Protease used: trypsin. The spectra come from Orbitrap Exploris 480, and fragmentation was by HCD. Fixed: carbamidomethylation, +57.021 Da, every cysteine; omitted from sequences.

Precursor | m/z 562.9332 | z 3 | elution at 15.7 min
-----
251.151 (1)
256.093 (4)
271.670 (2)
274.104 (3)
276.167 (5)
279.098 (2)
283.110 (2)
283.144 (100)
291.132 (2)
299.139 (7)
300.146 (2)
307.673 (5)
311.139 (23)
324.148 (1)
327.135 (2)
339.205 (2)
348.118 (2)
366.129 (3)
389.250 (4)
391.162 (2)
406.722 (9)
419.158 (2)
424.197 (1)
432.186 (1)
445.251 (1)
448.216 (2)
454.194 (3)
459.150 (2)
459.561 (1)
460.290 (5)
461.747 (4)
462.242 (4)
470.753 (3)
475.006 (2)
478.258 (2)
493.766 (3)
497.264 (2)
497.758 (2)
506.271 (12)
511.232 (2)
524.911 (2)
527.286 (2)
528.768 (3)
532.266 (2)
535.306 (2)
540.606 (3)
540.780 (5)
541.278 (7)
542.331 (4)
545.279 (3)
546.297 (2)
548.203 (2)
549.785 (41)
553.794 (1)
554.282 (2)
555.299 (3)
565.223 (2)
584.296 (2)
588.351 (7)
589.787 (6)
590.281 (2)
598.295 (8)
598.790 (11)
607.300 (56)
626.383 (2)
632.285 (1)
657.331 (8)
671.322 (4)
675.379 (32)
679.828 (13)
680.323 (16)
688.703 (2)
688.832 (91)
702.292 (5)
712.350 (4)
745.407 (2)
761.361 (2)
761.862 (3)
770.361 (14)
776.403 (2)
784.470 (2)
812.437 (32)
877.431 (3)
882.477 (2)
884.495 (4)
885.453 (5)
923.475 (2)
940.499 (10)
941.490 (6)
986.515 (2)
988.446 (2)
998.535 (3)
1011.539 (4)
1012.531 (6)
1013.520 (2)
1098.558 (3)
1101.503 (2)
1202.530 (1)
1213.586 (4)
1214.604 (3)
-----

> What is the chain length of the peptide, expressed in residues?
The peptide is 14 residues long.

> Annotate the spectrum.
276.167 y2 +TR
389.250 y3 +L
460.290 y4 +A
588.351 y5 +Q
675.379 y6 +S
812.437 y7 +H
406.722 y7^2
940.499 y8 +Q
470.753 y8^2
1011.539 y9 +A
506.271 y9^2
1098.558 y10 +S
549.785 y10^2
1213.586 y11 +N[+0.9840]
607.300 y11^2
688.832 y12^2 +Y
770.361 y13^2 +Y
311.139 b2 +FY
923.475 y8-17
461.747 y8-18^2
462.242 y8-17^2
497.264 y9-18^2
497.758 y9-17^2
540.780 y10-18^2
541.278 y10-17^2
598.295 y11-18^2
598.790 y11-17^2
679.828 y12-18^2
680.323 y12-17^2
761.361 y13-18^2
283.144 a2
256.093 N[+0.9840]SA-18 internal
274.104 N[+0.9840]SA internal
279.098 YN[+0.9840] internal
299.139 YY-28 internal
327.135 YY internal
348.118 YN[+0.9840]S-18 internal
366.129 YN[+0.9840]S internal
424.197 SAQH internal
761.862 y13-18^2 M+1

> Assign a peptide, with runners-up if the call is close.
FYYN[+0.9840]SAQHSQALTR
Reliability: 0.99